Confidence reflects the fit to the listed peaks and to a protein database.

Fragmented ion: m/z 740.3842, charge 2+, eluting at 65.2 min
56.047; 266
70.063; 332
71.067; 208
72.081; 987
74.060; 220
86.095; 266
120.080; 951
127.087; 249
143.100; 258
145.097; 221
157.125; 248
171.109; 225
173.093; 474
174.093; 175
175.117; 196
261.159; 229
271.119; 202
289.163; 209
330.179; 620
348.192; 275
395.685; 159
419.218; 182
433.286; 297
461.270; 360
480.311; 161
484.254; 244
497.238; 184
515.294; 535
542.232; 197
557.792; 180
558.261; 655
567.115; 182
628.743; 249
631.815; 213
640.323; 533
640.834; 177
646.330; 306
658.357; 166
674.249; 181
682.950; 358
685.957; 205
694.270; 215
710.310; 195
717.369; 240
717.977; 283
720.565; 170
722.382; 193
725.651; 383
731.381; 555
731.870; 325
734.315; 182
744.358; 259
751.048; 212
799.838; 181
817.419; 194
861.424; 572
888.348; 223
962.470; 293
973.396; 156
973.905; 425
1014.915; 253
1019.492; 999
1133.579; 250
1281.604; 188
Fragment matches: y1 +R (175.117), y5 (515.294), y6 +M (646.330), y7 +A (717.369), y9 +GS (861.424), y10 +T (962.470), y11 +G (1019.492), y13++ +FL (640.323), b3 +VTF (348.192), b4 +L (461.270), y12-H2O++ (557.792), y13-NH3++ (631.815), b3-H2O (330.179), b7-H2O (658.357), precursor-H2O++ (731.381), precursor-NH3++ (731.870), int. FL (261.159), immonium P (70.063), immonium V (72.081), immonium T (74.060), immonium L/I (86.095), immonium F (120.080)
Shortlist:
#1 VTFLGTGSAMPVSGR - very strong
Mods: none
Chemical formula: C64H106N18O20S
Share of listed intensity explained: 48%
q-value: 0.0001
Protein match: MBL fold metallo-hydrolase (elaC, I3R891)
Residues: 3-17
Taxon: Haloferax mediterranei
Precursor neutral mass: 1478.754 Da
Order taken from the database: V1-T2, G7-S8, P11-G14

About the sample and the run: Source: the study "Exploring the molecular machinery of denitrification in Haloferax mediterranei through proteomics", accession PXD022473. Source organism: Haloferax mediterranei ATCC 33500. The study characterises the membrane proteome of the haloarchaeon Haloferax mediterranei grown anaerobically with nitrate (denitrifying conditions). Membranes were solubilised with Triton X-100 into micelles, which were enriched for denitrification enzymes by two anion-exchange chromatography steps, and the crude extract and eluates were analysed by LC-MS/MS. Sample conditions: strain: R-4 (ATCC 33500); material: membrane fraction (detergent micelles); genotype: wild type; treatment: anaerobic with 50 mM nitrate (denitrifying); time: 6 days anaerobic incubation; medium: 20% salt water with 0.5% yeast extract; extract: Triton X-100 solubilised membrane proteins; method: reversed-phase peptide LC, positive ESI QTOF, Auto MS/MS. For digestion, trypsin was used. MS2 fragmentation method: CID.